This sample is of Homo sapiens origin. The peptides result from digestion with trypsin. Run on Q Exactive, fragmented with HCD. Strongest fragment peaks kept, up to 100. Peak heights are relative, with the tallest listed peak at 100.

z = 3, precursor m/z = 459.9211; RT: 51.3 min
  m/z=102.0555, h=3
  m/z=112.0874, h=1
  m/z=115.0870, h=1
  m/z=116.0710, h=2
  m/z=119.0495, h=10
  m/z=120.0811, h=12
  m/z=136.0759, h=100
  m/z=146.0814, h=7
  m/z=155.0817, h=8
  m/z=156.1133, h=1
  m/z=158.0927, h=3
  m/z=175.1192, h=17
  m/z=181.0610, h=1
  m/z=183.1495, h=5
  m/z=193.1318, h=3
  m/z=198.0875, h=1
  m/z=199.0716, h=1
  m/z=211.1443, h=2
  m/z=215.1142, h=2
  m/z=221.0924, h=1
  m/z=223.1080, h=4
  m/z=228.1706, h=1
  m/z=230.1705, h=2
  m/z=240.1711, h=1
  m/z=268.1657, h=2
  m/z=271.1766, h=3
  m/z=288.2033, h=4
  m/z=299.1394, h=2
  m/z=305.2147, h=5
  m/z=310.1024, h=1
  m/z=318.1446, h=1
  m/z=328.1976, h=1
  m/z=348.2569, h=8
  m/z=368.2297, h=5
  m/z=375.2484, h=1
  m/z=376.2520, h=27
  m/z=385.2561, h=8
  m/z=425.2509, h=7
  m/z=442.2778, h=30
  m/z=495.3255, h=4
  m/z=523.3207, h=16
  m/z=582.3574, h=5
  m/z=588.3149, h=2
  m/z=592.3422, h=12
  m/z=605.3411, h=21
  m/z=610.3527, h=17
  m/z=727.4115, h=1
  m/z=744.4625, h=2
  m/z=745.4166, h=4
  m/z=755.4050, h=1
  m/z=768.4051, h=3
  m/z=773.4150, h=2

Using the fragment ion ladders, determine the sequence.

In neutral form, the 3+ precursor at m/z 459.9211 has a mass of 1376.741 Da.

y-ion ladder, read starting at the C-terminus, from H2O plus a proton (19.018):
y1 175.1192: +156.1014 = R
y2 288.2033: +113.0841 = L/I
y3 385.2561: +97.0528 = P
y4 442.2778: +57.0217 = G
y5 605.3411: +163.0633 = Y
y6 768.4051: +163.0640 = Y
How far from the last y ion to MH+? 609.34 = a gap, left open

We read the b series from the N-terminus, starting from a proton (1.007):
b1 376.2520: +375.2447 = A with the terminal +304.21
b2 523.3207: +147.0687 = F
b3 610.3527: +87.0320 = S
b4 773.4150: +163.0623 = Y

Peptide match (tmtpro)-AFSYYGPLR; calc. mass 1376.741 Da. The steps do not tell L from I, so the letters chosen there are not shown by the ladders.

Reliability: confident, 99%
Fragment matches:
ion	m/z
Y immonium	136.0759
y4	442.2778
b1	376.2520
y5	605.3411
b3	610.3527
y1	175.1192
b2	523.3207
F immonium	120.0811
b3-H2O	592.3422
a1	348.2569
y3	385.2561
internal GP	155.0817
y4-NH3	425.2509
a3	582.3574
y3-NH3	368.2297
internal PL-CO	183.1495
whole tag	305.2147
a2	495.3255
a4	745.4166
y2	288.2033
y3++	193.1318
y6	768.4051
y2-NH3	271.1766
y1-NH3	158.0927
internal PL	211.1443
y5-NH3	588.3149
b4	773.4150
internal GPL	268.1657
b4-H2O	755.4050
internal YG	221.0924
R-NH3 immonium	112.0874
internal YGP	318.1446